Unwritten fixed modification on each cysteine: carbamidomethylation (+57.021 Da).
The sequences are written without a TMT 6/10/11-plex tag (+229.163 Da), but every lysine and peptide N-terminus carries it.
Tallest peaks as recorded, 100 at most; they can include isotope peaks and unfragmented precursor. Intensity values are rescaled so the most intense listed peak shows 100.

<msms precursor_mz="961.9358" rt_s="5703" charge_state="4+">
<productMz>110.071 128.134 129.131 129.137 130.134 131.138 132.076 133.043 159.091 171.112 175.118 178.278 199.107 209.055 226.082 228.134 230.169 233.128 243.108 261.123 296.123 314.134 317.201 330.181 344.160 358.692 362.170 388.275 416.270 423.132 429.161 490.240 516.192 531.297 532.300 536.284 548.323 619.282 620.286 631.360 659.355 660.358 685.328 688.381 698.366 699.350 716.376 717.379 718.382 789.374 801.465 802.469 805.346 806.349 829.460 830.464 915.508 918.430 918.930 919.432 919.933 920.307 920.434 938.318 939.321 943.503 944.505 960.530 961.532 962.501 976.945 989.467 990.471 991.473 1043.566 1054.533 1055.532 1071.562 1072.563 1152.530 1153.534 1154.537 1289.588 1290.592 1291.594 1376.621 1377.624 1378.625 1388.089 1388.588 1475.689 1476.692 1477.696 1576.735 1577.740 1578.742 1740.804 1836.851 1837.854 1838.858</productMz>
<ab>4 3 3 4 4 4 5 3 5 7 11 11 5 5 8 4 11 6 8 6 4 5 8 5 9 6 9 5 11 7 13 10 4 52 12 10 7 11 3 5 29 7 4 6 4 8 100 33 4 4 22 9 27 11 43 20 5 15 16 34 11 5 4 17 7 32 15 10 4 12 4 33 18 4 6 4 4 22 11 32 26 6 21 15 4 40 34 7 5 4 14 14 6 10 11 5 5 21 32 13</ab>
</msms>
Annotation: 175.118: y1, 490.240: y3, 619.282: y4, 805.346: y6, 918.430: y7, 989.467: y8, 1152.530: y9, 1289.588: y10, 1376.621: y11, 1475.689: y12, 1576.735: y13, 1836.851: y15, 317.201: b1, 416.270: b2, 531.297: b3, 659.355: b4, 716.376: b5, 829.460: b6, 943.503: b7, 1071.562: b8, 698.366: b5-H2O, 699.350: b5-NH3, 1054.533: b8-NH3, 388.275: a2, 631.360: a4, 688.381: a5, 801.465: a6, 915.508: a7, 1043.566: a8, 171.112: internal-GL, 199.107: internal-PT, 228.134: internal-LN, 233.128: internal-PY-CO, 243.108: internal-NQ, 261.123: internal-PY, 296.123: internal-PTD-H2O, 314.134: internal-PTD, 344.160: internal-PYT-H2O, 362.170: internal-PYT, 423.132: internal-CFD, 429.161: internal-PTDD, 516.192: internal-PTDDS, 685.328: internal-PYTVSH, 110.071: imm. H, 133.043: imm. C(cam), 159.091: imm. W, 230.169: cleaved tag, 128.134: reporter, 129.131: reporter, 129.137: reporter, 130.134: reporter, 131.138: reporter, 532.300: b3 isotope, 620.286: y4 isotope, 660.358: b4 isotope, 717.379: b5 isotope, 718.382: b5 2nd isotope, 802.469: a6 isotope, 806.349: y6 isotope, 830.464: b6 isotope, 944.505: b7 isotope, 990.471: y8 isotope, 991.473: y8 2nd isotope, 1055.532: b8-NH3 isotope, 1072.563: b8 isotope, 1153.534: y9 isotope, 1154.537: y9 2nd isotope, 1290.592: y10 isotope, 1291.594: y10 2nd isotope, 1377.624: y11 isotope, 1378.625: y11 2nd isotope, 1476.692: y12 isotope, 1477.696: y12 2nd isotope, 1577.740: y13 isotope, 1578.742: y13 2nd isotope, 1837.854: y15 isotope, 1838.858: y15 2nd isotope
Suggested sequence: SVDQGLNQPTDDSCFDPYTVSHYAIGEEWER (prob. 99%)
PTMs: only the fixed ones
Chemical formula: C164[13C]4H243N42[15N]O59S
Mass error: -0.5 ppm
Matched intensity: 84%
Backbone bonds with an ion: 20 of 30
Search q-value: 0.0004
Observed mass: 3843.714 Da
Specificity: one end was not made by the enzyme

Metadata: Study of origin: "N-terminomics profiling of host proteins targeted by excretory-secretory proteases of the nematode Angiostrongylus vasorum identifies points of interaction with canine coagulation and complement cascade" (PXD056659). The study covers Canis lupus familiaris and Angiostrongylus vasorum. Recorded for this sample: material: plasma (citrate); health: healthy; tmt channels: Angiostrongylus vasorum ESP-treated and PBS control, 5 dogs each; extract: post-polymer N-terminal peptides (TAILS). Digestion enzyme: trypsin. Spectra were acquired by HCD fragmentation; the instrument was Orbitrap Fusion Lumos.